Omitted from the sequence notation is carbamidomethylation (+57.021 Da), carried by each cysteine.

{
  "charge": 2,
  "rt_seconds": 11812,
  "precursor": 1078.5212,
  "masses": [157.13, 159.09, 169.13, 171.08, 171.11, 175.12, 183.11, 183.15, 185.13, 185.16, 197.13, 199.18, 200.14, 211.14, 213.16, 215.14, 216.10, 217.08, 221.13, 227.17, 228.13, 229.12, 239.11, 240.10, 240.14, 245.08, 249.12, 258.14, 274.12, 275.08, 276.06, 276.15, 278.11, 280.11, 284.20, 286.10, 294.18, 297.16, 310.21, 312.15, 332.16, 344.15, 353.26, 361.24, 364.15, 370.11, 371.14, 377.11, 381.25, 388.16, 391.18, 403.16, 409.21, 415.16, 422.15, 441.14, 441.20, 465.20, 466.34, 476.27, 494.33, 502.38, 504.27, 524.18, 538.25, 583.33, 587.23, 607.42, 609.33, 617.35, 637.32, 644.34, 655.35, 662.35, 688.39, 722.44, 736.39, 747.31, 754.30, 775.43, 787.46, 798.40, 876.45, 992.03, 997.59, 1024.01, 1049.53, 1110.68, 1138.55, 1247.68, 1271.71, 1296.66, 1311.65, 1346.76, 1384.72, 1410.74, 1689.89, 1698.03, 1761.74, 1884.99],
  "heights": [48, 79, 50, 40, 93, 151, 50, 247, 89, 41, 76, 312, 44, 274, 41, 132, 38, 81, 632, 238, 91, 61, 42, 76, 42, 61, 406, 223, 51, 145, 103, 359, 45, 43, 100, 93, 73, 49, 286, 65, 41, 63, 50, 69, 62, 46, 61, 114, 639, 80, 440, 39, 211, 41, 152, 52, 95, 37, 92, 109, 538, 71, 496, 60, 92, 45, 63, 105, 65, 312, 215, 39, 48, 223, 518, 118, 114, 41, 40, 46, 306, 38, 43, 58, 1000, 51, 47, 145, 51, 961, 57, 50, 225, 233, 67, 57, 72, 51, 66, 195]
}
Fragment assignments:
276.15	y2 +EK
391.18	y3 +D
504.27	y4 +I
617.35	y5 +I
688.39	y6 +A
787.46	y7 +V
997.59	y9 +PI
1110.68	y10 +L
249.12	b2 +TF
465.20	b4 +TD
258.14	y2-H2O
332.16	b3-H2O
221.13	a2
284.20	int. IVA
310.21	int. PIV
364.15	int. FTD
377.11	int. TDC
381.25	int. PIVA
388.16	int. NCL
422.15	int. CFN
494.33	int. PIVAI
524.18	int. FTDC
607.42	int. PIVAII
Candidate: TFTDCFNCLPIVAIIDEK
Probability: 0.99
Calculated mass: 2155.0330 Da; Error: -2.4 ppm; Matched intensity: 48%; Bonds covered: 10 of 17; Source protein: Serine/threonine-protein phosphatase (Q3ZFF5); Location: 151-168; Measured neutral mass: 2155.028 Da

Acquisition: Species: Schistosoma mansoni. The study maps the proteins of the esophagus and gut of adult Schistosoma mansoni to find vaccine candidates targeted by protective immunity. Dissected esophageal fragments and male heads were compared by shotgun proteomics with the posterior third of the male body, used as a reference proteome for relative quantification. The proteins were cleaved with trypsin.